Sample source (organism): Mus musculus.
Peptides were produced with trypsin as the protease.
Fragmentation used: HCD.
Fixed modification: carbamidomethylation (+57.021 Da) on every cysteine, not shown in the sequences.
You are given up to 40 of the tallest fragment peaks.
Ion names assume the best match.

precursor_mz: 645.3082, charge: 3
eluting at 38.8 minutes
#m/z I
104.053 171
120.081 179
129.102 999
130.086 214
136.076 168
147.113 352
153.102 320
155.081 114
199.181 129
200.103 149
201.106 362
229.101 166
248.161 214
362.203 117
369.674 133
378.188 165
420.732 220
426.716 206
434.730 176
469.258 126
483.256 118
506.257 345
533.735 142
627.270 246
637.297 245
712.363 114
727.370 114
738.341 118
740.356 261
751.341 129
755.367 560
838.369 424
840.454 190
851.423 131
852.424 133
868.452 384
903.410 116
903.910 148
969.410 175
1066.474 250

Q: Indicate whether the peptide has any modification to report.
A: Nope.

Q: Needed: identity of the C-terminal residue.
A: K, that is, lysine.

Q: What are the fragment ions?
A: y1 +K at 147.113; y2 +T at 248.161; y3 +N at 362.203; y5 +GS at 506.257; y6 +M at 637.297; y7 +N at 751.341; y8 +S at 838.369; y9 +M at 969.410; y10 +P at 1066.474; y10^2+ at 533.735; y16^2+ at 903.410; b6 at 755.367; b6^2+ at 378.188; b7 +I at 868.452; b7^2+ at 434.730; b8^2+ +P at 483.256; y1-H2O at 129.102; y1-NH3 at 130.086; b6-NH3 at 738.341; b6-NH3^2+ at 369.674; b7-NH3 at 851.423; a6 at 727.370; a7 at 840.454; internal PM-CO at 201.106; internal PM at 229.101; internal PDREE at 627.270; internal PDREEI at 740.356; imm(M) at 104.053; b7-NH3 isotope at 852.424; y16^2+ isotope at 903.910

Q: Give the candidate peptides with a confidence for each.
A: KPDREEIPMSNMGSNTK
Probability: 99%

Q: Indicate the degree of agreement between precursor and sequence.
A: Using the theoretical m/z of 645.3084, one obtains an error of -0.3 ppm.

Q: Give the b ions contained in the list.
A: b6, b7 and b8.